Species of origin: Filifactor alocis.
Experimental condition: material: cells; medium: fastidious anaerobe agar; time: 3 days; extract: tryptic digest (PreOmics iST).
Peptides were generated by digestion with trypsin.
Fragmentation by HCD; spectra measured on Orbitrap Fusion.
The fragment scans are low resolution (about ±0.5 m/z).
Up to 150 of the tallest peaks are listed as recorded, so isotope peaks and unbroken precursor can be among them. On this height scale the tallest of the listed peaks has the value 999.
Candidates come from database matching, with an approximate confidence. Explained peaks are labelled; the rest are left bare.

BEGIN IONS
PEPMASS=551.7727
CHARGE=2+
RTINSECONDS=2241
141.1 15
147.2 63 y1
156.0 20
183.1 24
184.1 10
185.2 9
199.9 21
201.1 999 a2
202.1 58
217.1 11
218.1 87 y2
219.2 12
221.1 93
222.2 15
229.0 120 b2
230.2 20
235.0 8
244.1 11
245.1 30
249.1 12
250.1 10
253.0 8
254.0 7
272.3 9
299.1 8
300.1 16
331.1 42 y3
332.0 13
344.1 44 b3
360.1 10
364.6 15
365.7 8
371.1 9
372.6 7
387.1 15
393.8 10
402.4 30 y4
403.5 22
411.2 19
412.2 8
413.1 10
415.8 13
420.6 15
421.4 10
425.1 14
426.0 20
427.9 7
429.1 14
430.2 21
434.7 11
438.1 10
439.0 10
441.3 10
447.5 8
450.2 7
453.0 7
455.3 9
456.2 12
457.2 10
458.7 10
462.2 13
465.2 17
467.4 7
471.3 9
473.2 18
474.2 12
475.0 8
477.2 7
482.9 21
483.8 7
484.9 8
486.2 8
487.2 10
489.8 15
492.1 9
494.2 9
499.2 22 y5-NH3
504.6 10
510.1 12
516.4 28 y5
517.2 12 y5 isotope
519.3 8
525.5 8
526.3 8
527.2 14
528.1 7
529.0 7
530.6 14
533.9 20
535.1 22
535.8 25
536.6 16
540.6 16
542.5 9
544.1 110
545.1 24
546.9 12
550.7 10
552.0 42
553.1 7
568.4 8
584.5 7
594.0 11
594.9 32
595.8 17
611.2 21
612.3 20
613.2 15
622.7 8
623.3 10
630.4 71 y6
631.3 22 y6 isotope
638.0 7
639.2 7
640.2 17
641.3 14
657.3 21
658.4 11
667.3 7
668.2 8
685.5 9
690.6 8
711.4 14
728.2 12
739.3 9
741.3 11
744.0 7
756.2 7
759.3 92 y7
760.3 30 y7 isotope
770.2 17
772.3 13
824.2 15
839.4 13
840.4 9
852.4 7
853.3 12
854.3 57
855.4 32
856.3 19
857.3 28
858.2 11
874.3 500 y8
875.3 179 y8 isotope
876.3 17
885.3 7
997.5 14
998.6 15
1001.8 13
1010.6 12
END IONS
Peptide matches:
* DIDENNAIAK | confident
Mods: none
Chemical formula: C45H75N13O19
Cleavages seen: 8 of 9
Measured neutral mass: 1101.531 Da